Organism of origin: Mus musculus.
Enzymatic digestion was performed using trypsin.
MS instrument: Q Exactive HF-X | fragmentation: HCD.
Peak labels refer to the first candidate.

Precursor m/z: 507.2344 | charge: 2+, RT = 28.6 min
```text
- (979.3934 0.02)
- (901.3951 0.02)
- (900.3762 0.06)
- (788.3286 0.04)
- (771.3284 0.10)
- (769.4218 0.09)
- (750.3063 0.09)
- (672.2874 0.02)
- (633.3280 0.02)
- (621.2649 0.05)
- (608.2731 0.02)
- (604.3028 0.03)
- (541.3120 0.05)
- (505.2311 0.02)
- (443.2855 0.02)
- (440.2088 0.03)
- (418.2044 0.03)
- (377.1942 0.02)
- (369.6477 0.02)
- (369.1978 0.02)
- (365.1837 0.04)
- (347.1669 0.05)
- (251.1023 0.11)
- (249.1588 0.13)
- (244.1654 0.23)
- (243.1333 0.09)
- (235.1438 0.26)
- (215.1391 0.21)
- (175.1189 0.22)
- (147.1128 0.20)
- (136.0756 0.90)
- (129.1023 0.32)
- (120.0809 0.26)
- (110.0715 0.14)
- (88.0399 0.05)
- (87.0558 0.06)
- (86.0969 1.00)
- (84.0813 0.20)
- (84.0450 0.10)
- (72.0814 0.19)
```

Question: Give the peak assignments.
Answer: 84.0450 imm. E-H2O | 84.0813 imm. K-NH3 | 86.0969 imm. L/I | 87.0558 imm. N | 129.1023 y1-H2O | 136.0756 imm. Y | 147.1128 y1 | 215.1391 a2 | 243.1333 b2 | 365.1837 y3 | 608.2731 y5 | 771.3284 y6 | 900.3762 y7

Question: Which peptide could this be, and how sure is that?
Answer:
1) IEYNESMK | very high